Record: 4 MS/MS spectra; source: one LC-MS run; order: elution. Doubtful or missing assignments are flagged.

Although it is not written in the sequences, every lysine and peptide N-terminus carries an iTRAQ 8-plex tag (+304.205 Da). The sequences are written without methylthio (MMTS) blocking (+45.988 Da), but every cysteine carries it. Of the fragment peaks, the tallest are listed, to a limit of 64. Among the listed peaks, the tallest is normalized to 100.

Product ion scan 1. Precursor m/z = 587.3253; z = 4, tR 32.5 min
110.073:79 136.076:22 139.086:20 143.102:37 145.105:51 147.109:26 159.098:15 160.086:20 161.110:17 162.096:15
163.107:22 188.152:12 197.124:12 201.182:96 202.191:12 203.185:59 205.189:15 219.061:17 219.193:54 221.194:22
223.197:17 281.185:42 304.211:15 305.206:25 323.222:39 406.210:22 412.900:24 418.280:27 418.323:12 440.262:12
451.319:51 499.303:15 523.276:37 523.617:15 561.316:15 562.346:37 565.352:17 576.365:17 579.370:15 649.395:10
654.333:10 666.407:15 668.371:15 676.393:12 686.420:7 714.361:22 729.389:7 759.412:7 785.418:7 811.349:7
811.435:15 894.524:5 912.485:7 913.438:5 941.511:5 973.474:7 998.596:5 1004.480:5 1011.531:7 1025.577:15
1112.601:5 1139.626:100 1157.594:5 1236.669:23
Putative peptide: RELHGQNPVVTPCNK
Confidence: strong, 90%
Molecular formula: C86[13C]14H168N30[15N]2O28S2
Backbone bonds with an ion: 8 of 14
Organism: Homo sapiens
Residues whose order the peaks leave open: R1-Q6, V10-T11
Marked peaks:
451.319  y1
565.352  y2
714.361  y3
406.210  y4^2+
1011.531  y6
1025.577  b6
1139.626  b7
1236.669  b8
412.900  b8^3+
668.371  b9^2+
686.420  b3-17
440.262  b5-18^2+
561.316  b7-18^2+
110.073  H immonium

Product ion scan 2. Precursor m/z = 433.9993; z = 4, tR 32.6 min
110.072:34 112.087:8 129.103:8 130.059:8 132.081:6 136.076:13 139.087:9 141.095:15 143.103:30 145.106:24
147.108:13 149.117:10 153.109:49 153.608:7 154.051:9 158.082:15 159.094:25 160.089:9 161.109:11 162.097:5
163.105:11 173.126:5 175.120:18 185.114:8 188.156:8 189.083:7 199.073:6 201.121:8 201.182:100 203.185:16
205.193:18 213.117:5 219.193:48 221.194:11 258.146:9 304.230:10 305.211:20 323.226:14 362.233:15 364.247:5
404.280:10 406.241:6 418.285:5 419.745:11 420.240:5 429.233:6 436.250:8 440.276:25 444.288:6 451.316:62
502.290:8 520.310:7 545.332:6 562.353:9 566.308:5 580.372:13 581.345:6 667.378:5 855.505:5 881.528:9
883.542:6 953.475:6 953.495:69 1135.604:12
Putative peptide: RTFEDISEK
Confidence: moderate, 65%
Marked peaks:
451.316  y1
580.372  y2
562.353  b2
419.745  b4^2+
953.495  b5
545.332  b2-17
1135.604  b7-18
112.087  R-17 immonium
305.211  tag ion

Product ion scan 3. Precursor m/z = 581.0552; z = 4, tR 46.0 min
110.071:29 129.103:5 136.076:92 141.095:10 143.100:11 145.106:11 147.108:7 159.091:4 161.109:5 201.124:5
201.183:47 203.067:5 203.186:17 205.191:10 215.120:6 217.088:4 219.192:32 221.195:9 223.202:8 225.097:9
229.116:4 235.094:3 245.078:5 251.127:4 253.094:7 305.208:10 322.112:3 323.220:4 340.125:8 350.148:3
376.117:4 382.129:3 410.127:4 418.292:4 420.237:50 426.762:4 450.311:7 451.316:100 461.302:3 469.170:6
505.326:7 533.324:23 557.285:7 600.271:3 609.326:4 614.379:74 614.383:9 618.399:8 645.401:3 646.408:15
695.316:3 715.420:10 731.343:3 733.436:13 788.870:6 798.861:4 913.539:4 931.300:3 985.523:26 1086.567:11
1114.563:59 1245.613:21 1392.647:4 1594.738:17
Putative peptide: DLISHDEMFSDIYK
Confidence: very strong, 99%
Molecular formula: C90[13C]14H161N23[15N]2O32S
Backbone bonds with an ion: 10 of 13
Organism: Homo sapiens
Residues whose order the peaks leave open: H5-D6, F9-D11
Marked peaks:
451.316  y1
614.383  y2
420.237  b1
533.324  b2
646.408  b3
733.436  b4
985.523  b6
1114.563  b7
1245.613  b8
1594.738  b11
715.420  b4-18
731.343  b10-18^2+
788.870  b11-18^2+
505.326  a2
1086.567  a7
201.124  IS internal
203.067  SD internal
225.097  SH internal
229.116  DI internal
245.078  DE internal
253.094  HD internal
322.112  SHD-18 internal
340.125  SHD internal
376.117  DEM internal
469.170  SHDE internal
110.071  H immonium
136.076  Y immonium

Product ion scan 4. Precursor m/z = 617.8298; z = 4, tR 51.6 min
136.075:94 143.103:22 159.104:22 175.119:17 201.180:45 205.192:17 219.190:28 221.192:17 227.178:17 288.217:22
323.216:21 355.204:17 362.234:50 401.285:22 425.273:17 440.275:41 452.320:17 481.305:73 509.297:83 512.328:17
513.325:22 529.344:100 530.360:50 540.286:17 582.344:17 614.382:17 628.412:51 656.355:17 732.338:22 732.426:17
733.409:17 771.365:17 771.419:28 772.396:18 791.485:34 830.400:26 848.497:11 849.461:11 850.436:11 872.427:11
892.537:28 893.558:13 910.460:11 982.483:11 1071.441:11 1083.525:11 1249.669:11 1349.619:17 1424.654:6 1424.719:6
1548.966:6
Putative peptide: GFFDPNTHENLTYVQLLR
Confidence: very strong, 99%
Molecular formula: C106[13C]7H170N29[15N]O32
Backbone bonds with an ion: 13 of 17
Organism: Homo sapiens
Residues whose order the peaks leave open: F3-D4, P5-N6, H8-E9
Marked peaks:
175.119  y1
401.285  y3
529.344  y4
628.412  y5
791.485  y6
892.537  y7
849.461  y14^2+
362.234  b1
509.297  b2
982.483  b6
1083.525  b7
1349.619  b9
732.338  b10^2+
512.328  y4-17
850.436  b5-18
830.400  b12-18^2+
481.305  a2
136.075  Y immonium

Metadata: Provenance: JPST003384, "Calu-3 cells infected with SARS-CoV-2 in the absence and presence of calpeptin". The sample originates from Homo sapiens. Sample details: strain: Calu-3; material: cells. Protein digestion was performed with trypsin. The mass spectrometer was TripleTOF 5600.